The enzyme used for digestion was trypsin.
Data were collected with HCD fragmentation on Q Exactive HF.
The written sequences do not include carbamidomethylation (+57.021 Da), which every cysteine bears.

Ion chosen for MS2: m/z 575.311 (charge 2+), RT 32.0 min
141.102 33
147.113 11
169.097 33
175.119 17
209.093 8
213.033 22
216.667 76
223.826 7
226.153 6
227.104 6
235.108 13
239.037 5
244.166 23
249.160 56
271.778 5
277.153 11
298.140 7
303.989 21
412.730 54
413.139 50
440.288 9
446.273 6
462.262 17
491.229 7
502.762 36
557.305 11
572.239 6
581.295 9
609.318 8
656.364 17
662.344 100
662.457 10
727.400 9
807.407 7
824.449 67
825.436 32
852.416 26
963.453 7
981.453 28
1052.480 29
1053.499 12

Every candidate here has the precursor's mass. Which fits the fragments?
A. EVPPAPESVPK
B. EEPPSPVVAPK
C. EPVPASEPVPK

Result: C, EPVPASEPVPK. Matching the b and y ions to the spectrum gives 6 for A, 3 for B and 10 for C.

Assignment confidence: 99%
Marked peaks:
mz,ion
147.113,y1 +K
244.166,y2 +P
440.288,y4 +PV
656.364,y6 +SE
727.400,y7 +A
824.449,y8 +P
412.730,y8++
462.262,y9++ +V
227.104,b2 +EP
581.295,b6
226.153,y2-H2O
209.093,b2-H2O